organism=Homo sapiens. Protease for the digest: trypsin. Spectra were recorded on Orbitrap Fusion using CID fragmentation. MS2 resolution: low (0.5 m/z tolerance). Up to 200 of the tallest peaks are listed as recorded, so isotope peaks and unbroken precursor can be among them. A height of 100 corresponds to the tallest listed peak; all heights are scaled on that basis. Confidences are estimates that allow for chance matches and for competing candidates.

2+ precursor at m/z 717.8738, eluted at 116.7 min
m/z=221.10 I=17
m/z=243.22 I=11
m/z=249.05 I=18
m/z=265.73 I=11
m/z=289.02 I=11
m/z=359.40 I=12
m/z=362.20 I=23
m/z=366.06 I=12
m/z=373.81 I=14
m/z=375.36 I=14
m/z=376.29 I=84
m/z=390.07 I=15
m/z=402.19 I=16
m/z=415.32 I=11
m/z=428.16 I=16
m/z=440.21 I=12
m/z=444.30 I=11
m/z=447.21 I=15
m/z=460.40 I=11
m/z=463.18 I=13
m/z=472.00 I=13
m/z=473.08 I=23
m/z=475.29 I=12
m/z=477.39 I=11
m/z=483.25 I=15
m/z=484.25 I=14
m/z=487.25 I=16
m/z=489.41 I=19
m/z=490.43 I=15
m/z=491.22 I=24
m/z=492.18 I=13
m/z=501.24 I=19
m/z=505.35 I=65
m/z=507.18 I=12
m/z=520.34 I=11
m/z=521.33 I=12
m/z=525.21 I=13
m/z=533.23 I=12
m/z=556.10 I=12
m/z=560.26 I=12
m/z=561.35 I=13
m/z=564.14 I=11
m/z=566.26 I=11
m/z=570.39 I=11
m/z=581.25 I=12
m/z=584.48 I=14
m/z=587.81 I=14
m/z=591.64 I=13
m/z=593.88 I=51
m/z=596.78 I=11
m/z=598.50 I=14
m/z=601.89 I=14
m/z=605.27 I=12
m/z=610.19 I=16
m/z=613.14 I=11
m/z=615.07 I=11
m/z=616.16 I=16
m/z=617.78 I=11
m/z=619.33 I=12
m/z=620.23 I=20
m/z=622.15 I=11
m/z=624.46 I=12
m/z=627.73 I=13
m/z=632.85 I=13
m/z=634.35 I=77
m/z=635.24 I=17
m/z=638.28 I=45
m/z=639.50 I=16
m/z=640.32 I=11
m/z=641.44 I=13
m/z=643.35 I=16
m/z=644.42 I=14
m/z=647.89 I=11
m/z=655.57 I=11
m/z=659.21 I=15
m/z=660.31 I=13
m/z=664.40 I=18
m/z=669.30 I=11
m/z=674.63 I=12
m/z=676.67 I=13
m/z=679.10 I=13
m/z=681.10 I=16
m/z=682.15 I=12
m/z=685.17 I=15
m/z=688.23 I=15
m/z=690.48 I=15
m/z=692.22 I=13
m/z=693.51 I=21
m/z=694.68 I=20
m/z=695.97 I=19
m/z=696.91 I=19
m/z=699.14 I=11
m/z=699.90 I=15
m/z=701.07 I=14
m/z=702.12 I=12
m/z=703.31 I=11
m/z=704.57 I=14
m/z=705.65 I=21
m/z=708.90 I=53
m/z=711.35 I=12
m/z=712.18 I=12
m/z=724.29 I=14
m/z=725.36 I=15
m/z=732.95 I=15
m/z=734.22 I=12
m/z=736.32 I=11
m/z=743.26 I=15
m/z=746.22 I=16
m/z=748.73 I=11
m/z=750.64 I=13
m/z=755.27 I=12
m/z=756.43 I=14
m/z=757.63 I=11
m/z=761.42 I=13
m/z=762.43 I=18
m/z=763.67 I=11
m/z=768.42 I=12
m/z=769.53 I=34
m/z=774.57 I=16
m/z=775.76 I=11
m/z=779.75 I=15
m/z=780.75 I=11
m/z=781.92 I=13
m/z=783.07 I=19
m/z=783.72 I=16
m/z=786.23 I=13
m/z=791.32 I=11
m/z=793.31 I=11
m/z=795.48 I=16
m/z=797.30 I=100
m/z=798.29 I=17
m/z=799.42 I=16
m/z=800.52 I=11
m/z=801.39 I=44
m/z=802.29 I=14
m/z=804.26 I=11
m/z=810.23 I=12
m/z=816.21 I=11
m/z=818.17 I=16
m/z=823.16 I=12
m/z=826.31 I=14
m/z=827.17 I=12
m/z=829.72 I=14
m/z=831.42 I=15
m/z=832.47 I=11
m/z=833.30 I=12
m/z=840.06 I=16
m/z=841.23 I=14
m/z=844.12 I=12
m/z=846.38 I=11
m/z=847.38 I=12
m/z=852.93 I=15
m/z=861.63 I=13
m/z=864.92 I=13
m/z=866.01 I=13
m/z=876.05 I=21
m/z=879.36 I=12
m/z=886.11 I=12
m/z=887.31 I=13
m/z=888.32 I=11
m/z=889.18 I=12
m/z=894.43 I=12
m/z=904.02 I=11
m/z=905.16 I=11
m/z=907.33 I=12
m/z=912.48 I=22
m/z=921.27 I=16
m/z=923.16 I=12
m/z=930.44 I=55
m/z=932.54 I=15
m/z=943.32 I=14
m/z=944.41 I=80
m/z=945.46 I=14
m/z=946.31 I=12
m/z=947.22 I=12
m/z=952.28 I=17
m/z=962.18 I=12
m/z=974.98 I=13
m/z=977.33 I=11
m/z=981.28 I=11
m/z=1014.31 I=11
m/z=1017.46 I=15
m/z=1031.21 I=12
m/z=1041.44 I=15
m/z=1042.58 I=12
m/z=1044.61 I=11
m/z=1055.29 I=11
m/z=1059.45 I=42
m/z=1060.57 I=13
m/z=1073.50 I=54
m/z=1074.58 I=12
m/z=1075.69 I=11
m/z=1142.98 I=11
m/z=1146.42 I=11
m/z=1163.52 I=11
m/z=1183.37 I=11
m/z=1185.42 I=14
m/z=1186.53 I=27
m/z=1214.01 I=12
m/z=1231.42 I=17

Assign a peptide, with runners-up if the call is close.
{"TFLEFYEEK[+229.1629]": "99%"}

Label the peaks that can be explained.
y4 = 797.30, y1 = 376.29, y5 = 944.41, y3 = 634.35, y2 = 505.35, b7 = 930.44, y6 = 1073.50, prec-H2O++ = 708.90, y7++ = 593.88, b5 = 638.28, b6 = 801.39, b8 = 1059.45, y7 = 1186.53, b4 = 491.22, b3 = 362.20, b2 = 249.05, y3 isotope = 635.24, y4 isotope = 798.29, a2 = 221.10, b8-H2O = 1041.44, y5 isotope = 945.46, b6 isotope = 802.29, b8 isotope = 1060.57, y6 isotope = 1074.58, b8-H2O isotope = 1042.58

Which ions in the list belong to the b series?
b2, b3, b4, b5, b6, b7 and b8.

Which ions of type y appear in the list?
y1, y2, y3, y4, y5, y6 and y7.